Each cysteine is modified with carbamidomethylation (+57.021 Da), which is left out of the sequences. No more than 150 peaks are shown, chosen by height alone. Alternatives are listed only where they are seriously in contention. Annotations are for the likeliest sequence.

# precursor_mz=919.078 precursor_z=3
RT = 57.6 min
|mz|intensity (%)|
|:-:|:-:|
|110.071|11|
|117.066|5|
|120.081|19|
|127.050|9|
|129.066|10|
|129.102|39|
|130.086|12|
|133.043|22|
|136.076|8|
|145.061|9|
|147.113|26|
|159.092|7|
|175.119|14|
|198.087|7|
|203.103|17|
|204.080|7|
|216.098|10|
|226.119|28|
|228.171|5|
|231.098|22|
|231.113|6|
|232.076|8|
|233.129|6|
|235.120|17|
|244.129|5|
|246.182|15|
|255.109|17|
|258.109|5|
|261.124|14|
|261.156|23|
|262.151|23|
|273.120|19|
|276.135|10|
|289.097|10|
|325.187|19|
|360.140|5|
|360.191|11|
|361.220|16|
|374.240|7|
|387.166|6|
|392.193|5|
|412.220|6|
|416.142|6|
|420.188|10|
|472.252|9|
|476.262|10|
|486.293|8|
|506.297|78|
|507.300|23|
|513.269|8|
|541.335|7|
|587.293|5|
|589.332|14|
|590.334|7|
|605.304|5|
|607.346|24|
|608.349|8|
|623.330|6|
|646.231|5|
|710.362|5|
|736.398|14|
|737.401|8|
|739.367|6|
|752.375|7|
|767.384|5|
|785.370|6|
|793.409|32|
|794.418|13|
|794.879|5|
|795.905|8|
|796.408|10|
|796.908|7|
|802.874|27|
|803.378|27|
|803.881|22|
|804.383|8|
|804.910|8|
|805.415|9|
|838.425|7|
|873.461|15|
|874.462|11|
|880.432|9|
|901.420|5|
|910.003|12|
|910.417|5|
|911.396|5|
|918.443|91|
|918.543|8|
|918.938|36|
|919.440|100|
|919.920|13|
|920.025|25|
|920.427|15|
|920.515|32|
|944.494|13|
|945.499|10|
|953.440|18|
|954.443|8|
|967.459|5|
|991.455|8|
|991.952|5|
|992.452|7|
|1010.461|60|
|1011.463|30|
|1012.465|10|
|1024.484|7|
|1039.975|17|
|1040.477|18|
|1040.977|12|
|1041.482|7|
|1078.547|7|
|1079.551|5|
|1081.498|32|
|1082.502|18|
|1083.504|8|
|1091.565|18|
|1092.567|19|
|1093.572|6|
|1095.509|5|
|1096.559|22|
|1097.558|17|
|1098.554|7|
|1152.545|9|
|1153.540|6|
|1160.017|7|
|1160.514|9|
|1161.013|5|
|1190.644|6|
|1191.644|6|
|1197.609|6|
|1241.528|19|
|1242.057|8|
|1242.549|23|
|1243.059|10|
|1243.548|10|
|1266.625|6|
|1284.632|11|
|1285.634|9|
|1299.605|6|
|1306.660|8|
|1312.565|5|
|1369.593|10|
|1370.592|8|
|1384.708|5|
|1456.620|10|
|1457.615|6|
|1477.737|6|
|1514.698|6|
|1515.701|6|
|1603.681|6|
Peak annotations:
H immonium	110.071
a(2)	117.066
F immonium	120.081
b(2)-H2O	127.050
internal GA	129.066
y(1)-H2O	129.102
y(1)-NH3	130.086
C(cam) immonium	133.043
Y immonium	136.076
b(2)	145.061
y(1)	147.113
internal SQ-H2O	198.087
internal ET-CO	203.103
internal AC-CO	204.080
internal SQ	216.098
y(2)-H2O	228.171
internal ET	231.098
internal AC	232.076
internal PY-CO	233.129
internal PH	235.120
y(2)	246.182
b(3)-H2O	255.109
internal QE	258.109
internal PY	261.124
b(3)	273.120
internal QF	276.135
internal GAC	289.097
internal PYV	360.191
a(4)	392.193
b(4)	420.188
internal PHLQ	476.262
y(4)	506.297
y(4) 13C	507.300
y(5)-H2O	589.332
y(5)-H2O 13C	590.334
y(5)	607.346
y(5) 13C	608.349
internal PHLQF	623.330
internal PHLQFS	710.362
y(7)	793.409
y(7) 13C	794.418
b(8)	911.396
y(8)	953.440
y(8) 13C	954.443
y(18)^2	991.455
y(18)^2 13C	991.952
y(18)^2 13C2	992.452
y(9)	1010.461
y(9) 13C	1011.463
y(9) 13C2	1012.465
b(9)	1024.484
y(19)^2	1039.975
y(19)^2 13C	1040.477
y(19)^2 13C2	1040.977
y(19)^2 13C3	1041.482
y(10)	1081.498
y(10) 13C	1082.502
y(10) 13C2	1083.504
b(10)	1152.545
b(10) 13C	1153.540
y(21)-NH3^2	1160.017
y(21)-NH3^2 13C	1160.514
y(21)-NH3^2 13C2	1161.013
y(11)	1241.528
y(22)^2	1242.057
y(22)^2 13C	1242.549
y(22)^2 13C2	1243.059
b(11)	1299.605
y(12)	1312.565
y(13)	1369.593
y(13) 13C	1370.592
y(14)	1456.620
y(14) 13C	1457.615
b(14)	1514.698
b(14) 13C	1515.701
y(15)	1603.681
Best hit: GSQFQEPHLQFSGACAGCGETPYVK
Reliability: confident, 99%
Alternatives: none found
Modifications: only the fixed ones; Molecular formula: C119H175N33O39S2; Bond coverage: 20 of 24; Observed mass: 2754.212 Da; Residues whose order the peaks leave open: G1-S2, Q5-E6, G19-E20, P22-Y23

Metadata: Proteolytic enzyme: trypsin. How were the spectra acquired? On Orbitrap Exploris 480, using HCD.